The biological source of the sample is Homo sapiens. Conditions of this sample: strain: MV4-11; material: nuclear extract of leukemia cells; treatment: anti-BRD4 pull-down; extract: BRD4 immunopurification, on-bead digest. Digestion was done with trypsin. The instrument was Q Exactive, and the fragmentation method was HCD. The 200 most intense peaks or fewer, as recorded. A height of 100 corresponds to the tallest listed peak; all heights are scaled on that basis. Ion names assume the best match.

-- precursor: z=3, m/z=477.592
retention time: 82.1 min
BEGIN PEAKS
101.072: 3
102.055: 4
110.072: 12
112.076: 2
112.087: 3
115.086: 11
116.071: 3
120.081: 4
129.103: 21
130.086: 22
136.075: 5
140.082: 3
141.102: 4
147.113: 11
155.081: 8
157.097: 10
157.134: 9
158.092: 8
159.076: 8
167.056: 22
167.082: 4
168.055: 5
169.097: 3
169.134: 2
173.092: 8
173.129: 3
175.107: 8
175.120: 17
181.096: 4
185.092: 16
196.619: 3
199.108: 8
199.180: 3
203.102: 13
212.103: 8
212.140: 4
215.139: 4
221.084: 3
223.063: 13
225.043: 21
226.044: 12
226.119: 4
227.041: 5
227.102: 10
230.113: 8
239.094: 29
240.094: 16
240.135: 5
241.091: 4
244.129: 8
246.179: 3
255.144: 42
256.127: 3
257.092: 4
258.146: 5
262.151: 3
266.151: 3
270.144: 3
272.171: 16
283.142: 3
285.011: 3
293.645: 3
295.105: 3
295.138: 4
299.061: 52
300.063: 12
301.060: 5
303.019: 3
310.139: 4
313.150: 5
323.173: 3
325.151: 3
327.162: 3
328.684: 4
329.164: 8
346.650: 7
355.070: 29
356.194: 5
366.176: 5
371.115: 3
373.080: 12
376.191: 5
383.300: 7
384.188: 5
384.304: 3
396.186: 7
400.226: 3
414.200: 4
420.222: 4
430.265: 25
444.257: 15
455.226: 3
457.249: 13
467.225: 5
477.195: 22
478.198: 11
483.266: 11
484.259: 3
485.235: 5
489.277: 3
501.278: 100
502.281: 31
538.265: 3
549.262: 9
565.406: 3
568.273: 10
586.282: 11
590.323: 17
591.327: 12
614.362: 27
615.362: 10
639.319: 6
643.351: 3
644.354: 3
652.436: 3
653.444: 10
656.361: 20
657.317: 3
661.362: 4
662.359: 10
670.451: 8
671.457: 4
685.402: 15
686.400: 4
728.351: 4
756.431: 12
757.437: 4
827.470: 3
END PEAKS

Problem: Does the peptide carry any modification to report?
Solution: No, none to report.

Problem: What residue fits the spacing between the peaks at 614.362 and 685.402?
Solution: Observed difference: 71.040. Matching residue: alanine (A). Residue mass: 71.037.

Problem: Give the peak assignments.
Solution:
y1 +R 175.120
y2 +P 272.171
y4 +AT 444.257
y5 +G 501.278
y6 +I 614.362
y7 +A 685.402
y8 +A 756.431
y9 +A 827.470
b2 +TT 203.102
y1-NH3 158.092
y2-NH3 255.144
y3-NH3 356.194
y5-H2O 483.266
y15-H2O^2+ 656.361
b2-H2O 185.092
b3-H2O 256.127
b5-H2O 414.200
b6-H2O 485.235
b7-H2O 586.282
b8-H2O 657.317
b9-H2O 728.351
a2 175.107
internal-ASA-H2O 212.103
internal-AAT-H2O 226.119
internal-ASA 230.113
internal-AAT 244.129
internal-ATP 270.144
immonium R-NH3 112.087
y5 M+1 502.281
y6 M+1 615.362
y7 M+1 686.400
y8 M+1 757.437

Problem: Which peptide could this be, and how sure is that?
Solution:
* TTASAATAAAIGATPR (confidence 0.99)

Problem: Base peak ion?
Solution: At m/z 501.278 the ion is y5, which denotes the last 5 residues (GATPR), charge 1+.

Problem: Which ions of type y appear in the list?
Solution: y1, y2, y4, y5, y6, y7, y8 and y9.